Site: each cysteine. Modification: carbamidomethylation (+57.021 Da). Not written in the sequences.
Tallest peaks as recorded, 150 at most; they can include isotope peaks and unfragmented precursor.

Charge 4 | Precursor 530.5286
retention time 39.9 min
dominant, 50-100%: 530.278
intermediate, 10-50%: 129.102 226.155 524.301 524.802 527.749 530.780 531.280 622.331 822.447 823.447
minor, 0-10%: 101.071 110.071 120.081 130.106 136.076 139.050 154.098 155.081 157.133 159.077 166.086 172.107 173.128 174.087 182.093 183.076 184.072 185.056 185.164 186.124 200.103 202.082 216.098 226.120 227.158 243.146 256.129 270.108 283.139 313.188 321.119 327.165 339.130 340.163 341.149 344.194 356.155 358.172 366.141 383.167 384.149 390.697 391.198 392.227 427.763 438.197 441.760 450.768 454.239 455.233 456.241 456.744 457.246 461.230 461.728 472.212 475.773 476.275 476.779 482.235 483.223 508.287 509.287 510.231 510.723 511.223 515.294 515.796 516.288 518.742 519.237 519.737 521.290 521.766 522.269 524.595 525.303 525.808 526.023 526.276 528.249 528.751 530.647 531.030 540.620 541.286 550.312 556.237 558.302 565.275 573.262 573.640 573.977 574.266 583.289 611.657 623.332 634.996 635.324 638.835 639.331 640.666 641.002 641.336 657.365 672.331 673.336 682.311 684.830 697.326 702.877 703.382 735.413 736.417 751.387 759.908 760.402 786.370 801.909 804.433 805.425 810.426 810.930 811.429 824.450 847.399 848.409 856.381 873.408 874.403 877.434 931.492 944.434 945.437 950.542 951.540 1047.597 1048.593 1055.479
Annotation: 101.071 -> a1+ | 120.081 -> immonium F | 159.077 -> AS internal | 166.086 -> y1+ | 172.107 -> a2+ | 174.087 -> SN-CO internal | 182.093 -> b2-H2O+ | 183.076 -> b2-NH3+ | 184.072 -> SN-H2O internal | 200.103 -> b2+ | 202.082 -> SN internal | 216.098 -> TN internal | 226.155 -> PK internal | 227.158 -> PK internal isotope | 243.146 -> NK internal | 270.108 -> b3-NH3+ | 313.188 -> PKS internal | 344.194 -> TNK internal | 358.172 -> KND internal | 383.167 -> b4-H2O+ | 384.149 -> b4-NH3+ | 472.212 -> NKND internal | 475.773 -> y8++ | 476.275 -> y8++ isotope | 476.779 -> y8++ 2nd isotope | 482.235 -> b5-H2O+ | 483.223 -> b5-NH3+ | 508.287 -> y4+ | 509.287 -> y4+ isotope | 515.294 -> y9-H2O++ | 515.796 -> y9-H2O++ isotope | 524.301 -> y9++ | 524.802 -> y9++ isotope | 525.303 -> y9++ 2nd isotope | 525.808 -> y9++ 3rd isotope | 526.023 -> precursor-H2O++++ | 526.276 -> precursor-NH3++++ | 527.749 -> b10-H2O++ | 528.249 -> b10-H2O++ isotope | 528.751 -> b10-H2O++ 2nd isotope | 540.620 -> y14+++ | 573.640 -> y15+++ | 573.977 -> y15+++ isotope | 583.289 -> b6-H2O+ | 611.657 -> y16+++ | 622.331 -> y5+ | 623.332 -> y5+ isotope | 638.835 -> y11++ | 639.331 -> y11++ isotope | 640.666 -> y17+++ | 641.002 -> y17+++ isotope | 641.336 -> y17+++ 2nd isotope | 697.326 -> b7-H2O+ | 702.877 -> y12++ | 703.382 -> y12++ isotope | 735.413 -> y6+ | 736.417 -> y6+ isotope | 751.387 -> y13-NH3++ | 759.908 -> y13++ | 760.402 -> y13++ isotope | 801.909 -> y14-NH3++ | 804.433 -> y7-H2O+ | 805.425 -> y7-NH3+ | 810.426 -> y14++ | 810.930 -> y14++ isotope | 811.429 -> y14++ 2nd isotope | 822.447 -> y7+ | 823.447 -> y7+ isotope | 824.450 -> y7+ 2nd isotope | 950.542 -> y8+ | 951.540 -> y8+ isotope | 1047.597 -> y9+ | 1048.593 -> y9+ isotope | 1055.479 -> b10-NH3+
Suggested sequence: QASNVTNKNDPKSINSRVF
Confidence: confident, 99%
PTMs: none
Error: +1.7 ppm
Explained intensity: 51%
Cleavages seen: 14 of 18
Source protein: RNA-binding protein Raly (RALY, Q9UKM9)
Observed mass: 2118.085 Da

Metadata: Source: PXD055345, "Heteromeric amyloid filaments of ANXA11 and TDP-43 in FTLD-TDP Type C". The sample analysed here came from Homo sapiens. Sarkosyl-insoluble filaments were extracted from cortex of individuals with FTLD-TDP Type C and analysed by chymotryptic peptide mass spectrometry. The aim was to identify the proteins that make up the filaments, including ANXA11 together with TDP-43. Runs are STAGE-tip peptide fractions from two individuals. Experimental condition: material: prefrontal cortex, sarkosyl-insoluble filament extract; clinical group: FTLD-TDP type C; extract: sarkosyl-insoluble, chymotrypsin digest; fraction: 4. The protein sample was treated with chymotrypsin for digestion. Tandem mass spectra were obtained on Q Exactive Plus by means of HCD fragmentation.